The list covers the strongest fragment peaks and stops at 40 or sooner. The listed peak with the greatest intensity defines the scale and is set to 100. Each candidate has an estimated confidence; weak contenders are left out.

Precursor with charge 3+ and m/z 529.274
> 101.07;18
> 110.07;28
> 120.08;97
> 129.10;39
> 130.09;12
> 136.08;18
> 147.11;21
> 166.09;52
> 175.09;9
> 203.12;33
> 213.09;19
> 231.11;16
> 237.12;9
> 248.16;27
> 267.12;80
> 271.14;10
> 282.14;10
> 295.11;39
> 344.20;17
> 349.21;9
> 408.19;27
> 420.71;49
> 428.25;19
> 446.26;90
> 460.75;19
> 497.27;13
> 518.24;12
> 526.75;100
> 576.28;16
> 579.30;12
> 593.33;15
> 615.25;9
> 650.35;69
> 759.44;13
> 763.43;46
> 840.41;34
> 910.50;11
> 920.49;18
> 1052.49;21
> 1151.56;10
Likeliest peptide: RLGHDFNPNVQAAF - 0.50 or anything else - 0.50
Peaks accounted for:
101.07,Q immonium
110.07,H immonium
120.08,F immonium
166.09,y1
237.12,y2
420.71,b7^2
446.26,b4-H2O
579.30,b5
840.41,b7

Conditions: The sample is from Sus scrofa domesticus. Experimental condition: strain: primary endometrial cells; material: extracellular vesicles from cell culture medium; medium: DMEM without fetal bovine serum. The enzyme used for digestion was trypsin. Instrument: Q Exactive.